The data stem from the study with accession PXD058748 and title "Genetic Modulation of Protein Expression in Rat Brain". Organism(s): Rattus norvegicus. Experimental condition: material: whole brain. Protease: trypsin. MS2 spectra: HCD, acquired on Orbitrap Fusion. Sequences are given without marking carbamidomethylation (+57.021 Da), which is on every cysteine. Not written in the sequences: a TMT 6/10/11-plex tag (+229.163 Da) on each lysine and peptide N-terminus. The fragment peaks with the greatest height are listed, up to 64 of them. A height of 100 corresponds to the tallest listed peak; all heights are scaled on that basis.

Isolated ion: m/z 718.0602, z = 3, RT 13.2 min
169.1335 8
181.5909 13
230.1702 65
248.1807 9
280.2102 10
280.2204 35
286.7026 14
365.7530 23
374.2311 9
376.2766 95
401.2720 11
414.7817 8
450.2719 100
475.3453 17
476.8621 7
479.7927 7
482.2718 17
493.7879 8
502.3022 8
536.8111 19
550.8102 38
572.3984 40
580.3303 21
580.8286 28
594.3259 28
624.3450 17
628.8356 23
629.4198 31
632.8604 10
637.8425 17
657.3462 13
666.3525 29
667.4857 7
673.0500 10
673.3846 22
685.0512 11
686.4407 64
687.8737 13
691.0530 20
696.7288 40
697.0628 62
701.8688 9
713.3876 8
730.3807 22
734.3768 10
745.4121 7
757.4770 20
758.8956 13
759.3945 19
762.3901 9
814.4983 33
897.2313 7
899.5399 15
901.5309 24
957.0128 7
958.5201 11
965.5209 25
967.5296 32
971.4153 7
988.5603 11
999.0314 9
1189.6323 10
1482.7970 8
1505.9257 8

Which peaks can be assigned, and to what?
230.17 [tag ion] | 286.70 [y(3)++] | 376.28 [y(1)] | 475.35 [y(2)] | 482.27 [b(4)++] | 572.40 [y(3)] | 629.42 [y(4)] | 686.44 [y(5)] | 696.73 [parent-CH4SO+++] | 697.06 [parent-CH4SO+++ iso1] | 757.48 [y(6)] | 814.50 [y(7)] | 899.54 [b(4)-CH4SO] | 901.53 [y(8)] | 988.56 [y(9)] | 1189.63 [y(11)]

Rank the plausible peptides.
KM[Oxidation]NDSNSSGAGGPVK
Chance of being right: 0.99